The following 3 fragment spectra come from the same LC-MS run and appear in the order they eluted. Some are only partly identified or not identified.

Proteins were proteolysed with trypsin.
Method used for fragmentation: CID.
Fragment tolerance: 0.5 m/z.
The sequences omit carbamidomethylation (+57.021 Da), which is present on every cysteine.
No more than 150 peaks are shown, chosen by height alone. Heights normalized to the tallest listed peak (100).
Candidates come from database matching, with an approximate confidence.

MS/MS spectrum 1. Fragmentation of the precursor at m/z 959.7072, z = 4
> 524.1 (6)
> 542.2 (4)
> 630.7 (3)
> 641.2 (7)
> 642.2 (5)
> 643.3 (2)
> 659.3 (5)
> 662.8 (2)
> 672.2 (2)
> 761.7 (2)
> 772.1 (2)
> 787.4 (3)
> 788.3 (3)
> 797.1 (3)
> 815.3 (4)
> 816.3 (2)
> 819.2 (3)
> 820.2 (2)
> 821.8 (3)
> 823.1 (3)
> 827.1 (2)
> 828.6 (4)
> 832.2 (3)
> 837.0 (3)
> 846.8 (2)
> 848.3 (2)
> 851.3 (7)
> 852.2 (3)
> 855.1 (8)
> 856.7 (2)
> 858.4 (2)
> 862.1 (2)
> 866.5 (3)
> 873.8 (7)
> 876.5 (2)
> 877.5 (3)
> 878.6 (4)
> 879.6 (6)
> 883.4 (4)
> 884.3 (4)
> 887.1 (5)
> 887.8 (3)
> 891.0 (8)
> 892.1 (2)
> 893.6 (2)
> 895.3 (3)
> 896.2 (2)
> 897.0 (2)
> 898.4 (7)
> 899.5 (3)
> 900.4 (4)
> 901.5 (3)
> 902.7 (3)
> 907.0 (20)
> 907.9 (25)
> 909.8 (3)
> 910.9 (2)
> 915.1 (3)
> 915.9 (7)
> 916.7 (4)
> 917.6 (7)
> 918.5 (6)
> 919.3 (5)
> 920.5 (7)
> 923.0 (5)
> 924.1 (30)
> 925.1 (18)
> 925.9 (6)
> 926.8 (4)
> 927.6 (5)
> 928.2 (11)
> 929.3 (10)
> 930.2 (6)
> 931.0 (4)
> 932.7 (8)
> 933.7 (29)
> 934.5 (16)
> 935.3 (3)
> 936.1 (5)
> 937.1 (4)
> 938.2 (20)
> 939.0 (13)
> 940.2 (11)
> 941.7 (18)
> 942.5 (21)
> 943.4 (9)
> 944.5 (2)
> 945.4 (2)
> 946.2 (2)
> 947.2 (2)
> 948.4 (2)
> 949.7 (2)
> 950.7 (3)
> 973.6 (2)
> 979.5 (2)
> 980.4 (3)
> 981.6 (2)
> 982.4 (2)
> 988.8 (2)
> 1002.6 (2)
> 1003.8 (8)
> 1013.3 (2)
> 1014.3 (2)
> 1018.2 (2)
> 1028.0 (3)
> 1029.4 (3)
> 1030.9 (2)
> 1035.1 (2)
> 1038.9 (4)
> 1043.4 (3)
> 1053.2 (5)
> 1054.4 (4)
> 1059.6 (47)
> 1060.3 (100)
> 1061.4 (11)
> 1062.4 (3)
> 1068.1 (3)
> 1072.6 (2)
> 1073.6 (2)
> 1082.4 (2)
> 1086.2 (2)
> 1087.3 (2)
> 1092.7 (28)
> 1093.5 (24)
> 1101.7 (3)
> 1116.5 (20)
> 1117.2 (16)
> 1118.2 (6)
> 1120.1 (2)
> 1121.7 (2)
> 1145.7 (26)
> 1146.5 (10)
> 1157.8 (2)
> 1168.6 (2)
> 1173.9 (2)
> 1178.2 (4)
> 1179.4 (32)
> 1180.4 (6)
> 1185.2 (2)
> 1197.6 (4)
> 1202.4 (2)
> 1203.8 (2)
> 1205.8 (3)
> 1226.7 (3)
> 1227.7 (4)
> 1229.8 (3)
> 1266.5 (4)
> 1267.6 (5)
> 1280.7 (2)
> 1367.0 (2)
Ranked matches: no confident match
Measured neutral mass: 3834.800 Da

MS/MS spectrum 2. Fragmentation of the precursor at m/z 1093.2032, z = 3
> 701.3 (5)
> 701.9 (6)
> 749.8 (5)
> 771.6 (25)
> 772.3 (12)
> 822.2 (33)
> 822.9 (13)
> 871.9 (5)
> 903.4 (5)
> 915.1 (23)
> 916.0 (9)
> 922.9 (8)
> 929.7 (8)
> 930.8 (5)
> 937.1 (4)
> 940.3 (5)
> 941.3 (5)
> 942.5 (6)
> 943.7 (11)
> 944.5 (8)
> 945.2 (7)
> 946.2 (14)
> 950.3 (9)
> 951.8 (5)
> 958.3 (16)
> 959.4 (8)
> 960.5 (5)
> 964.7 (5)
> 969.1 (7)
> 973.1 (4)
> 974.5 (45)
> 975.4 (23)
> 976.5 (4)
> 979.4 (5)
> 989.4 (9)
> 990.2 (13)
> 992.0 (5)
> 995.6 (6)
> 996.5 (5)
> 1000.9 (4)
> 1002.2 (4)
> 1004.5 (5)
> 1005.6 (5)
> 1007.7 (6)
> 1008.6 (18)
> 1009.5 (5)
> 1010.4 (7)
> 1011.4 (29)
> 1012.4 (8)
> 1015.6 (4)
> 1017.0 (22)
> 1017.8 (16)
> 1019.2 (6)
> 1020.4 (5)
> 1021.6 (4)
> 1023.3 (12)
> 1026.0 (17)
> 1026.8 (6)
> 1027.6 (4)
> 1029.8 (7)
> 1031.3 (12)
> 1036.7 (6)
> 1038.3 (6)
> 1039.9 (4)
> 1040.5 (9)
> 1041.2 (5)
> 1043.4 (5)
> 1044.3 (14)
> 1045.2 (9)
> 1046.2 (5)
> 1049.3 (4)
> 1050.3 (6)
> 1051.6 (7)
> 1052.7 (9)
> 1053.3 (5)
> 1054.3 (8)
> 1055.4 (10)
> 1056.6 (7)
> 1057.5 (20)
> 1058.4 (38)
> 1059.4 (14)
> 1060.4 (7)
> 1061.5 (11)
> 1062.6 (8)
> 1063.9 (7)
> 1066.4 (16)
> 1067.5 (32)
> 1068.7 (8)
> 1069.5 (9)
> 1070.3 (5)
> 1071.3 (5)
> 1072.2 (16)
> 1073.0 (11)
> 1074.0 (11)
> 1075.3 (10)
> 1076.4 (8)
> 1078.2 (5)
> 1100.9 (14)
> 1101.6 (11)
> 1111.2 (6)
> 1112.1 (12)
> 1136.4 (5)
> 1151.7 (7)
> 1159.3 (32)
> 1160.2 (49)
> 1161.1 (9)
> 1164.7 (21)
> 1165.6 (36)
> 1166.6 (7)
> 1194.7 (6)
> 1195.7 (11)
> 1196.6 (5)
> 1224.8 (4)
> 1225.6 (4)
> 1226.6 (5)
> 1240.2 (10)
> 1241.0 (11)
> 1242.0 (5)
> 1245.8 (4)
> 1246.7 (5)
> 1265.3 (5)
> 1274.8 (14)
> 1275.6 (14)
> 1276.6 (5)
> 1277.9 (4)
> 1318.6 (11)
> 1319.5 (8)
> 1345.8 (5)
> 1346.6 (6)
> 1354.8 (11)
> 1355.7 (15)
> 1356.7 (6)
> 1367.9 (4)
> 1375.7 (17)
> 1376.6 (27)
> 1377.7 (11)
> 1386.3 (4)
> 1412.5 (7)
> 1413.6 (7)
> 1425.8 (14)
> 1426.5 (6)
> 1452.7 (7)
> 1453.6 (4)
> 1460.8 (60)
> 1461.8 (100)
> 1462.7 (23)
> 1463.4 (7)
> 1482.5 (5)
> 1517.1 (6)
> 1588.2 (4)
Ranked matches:
1) LNQPDCGYGAGGASVSVTPAQRDNLIQMLSR at M+2 (fairly confident, 90%)
Backbone bonds with an ion: 9 of 30 | Measured neutral mass: 3276.588 Da (M+2 peak) | Residues the ladder does not order: L1-Q3, P4-D5, G7-Y8, G9-A10, G12-V15, S16-V17, T18-D23, N24-R31
Fragment ions: 974.5 (y8), 822.2 (y14++), 915.1 (y16++), 1072.2 (y20++), 1100.9 (y21++), 1164.7 (y23++), 1274.8 (y25++), 1354.8 (y26++), 1460.8 (y28++), 1058.4 (b10-H2O), 975.4 (y8 M+1), 1059.4 (b10-H2O M+1)

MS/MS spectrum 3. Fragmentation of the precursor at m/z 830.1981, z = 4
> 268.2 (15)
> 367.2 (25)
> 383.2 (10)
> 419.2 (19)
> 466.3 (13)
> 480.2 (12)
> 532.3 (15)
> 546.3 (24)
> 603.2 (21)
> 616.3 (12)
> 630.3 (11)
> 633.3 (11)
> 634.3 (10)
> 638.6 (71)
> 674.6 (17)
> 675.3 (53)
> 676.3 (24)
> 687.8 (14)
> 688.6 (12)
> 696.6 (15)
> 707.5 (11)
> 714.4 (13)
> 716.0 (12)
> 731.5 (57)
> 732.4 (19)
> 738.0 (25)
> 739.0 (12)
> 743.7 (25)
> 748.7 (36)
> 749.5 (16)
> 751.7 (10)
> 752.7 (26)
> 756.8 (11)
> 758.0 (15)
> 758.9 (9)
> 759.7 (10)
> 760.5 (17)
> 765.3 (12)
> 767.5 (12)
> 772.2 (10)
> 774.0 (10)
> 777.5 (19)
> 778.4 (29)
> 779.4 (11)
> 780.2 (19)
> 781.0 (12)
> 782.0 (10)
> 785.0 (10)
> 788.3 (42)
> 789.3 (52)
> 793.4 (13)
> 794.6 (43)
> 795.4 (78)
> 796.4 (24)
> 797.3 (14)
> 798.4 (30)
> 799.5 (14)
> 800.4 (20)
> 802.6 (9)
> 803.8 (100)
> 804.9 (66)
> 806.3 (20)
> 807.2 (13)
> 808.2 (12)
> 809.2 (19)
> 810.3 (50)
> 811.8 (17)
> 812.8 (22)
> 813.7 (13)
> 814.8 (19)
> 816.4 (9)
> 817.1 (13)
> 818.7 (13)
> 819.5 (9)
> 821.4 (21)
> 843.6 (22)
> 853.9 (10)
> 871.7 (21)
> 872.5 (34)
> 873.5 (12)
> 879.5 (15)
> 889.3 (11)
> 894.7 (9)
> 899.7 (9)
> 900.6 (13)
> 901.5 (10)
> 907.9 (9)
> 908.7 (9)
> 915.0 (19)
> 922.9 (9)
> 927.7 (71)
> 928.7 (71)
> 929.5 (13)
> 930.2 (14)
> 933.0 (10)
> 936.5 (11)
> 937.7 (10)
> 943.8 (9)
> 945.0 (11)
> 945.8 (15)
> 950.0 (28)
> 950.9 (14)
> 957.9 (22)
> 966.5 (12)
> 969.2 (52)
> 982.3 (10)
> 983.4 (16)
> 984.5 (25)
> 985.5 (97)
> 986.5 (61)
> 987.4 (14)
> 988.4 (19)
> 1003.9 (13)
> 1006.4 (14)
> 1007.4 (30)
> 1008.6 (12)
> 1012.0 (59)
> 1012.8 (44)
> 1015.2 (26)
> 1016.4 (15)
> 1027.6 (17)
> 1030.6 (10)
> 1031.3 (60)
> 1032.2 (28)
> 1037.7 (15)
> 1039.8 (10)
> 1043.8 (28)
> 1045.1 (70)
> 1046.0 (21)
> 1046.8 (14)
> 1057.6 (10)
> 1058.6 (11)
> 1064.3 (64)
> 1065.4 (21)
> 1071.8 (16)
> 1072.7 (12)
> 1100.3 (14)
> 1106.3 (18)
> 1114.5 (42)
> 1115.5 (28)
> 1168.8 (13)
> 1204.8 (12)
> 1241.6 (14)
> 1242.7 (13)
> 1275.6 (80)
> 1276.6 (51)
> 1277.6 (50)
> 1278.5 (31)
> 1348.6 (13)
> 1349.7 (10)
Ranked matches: no peptide assigned
Measured neutral mass: 3316.763 Da